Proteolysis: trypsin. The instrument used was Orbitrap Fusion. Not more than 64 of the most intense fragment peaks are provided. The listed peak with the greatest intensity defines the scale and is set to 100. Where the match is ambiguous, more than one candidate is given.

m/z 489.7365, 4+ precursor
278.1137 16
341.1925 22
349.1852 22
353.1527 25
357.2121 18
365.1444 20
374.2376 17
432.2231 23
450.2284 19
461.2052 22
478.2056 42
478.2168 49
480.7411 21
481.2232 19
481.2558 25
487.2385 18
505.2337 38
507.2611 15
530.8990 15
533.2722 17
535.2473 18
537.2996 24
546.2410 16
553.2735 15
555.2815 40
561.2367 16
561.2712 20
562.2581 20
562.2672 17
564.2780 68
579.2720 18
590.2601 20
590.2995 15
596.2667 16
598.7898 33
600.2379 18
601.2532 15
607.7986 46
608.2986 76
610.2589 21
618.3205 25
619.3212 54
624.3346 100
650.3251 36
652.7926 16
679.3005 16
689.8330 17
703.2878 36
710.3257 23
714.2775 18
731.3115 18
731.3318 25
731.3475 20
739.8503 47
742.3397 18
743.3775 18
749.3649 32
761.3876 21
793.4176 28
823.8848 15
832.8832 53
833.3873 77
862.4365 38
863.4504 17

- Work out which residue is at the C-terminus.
  It is lysine (K).

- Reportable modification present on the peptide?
  No modification to report.

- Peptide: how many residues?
  Length: 16 residues.

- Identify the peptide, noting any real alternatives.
  KYGETYSHQTHSYNIK
ID confidence: firm

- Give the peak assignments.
  624.3346 (y5); 833.3873 (y14 2+ 13C); 564.2780 (y9 2+); 832.8832 (y14 2+); 739.8503 (y12 2+); 607.7986 (y10 2+); 555.2815 (y9-H2O 2+); 862.4365 (y7); 598.7898 (y10-H2O 2+); 353.1527 (internal SHQ); 537.2996 (y4); 710.3257 (b12 2+); 461.2052 (b4-NH3); 349.1852 (b3); 761.3876 (y6); 562.2581 (b5-NH3); 731.3475 (y12-NH3 2+); 365.1444 (internal SYN); 561.2712 (b5-H2O); 487.2385 (y8-NH3 2+); 743.3775 (y6-H2O); 357.2121 (y3-NH3); 742.3397 (b6); 579.2720 (b5); 374.2376 (y3); 278.1137 (internal YN); 823.8848 (y14-H2O 2+)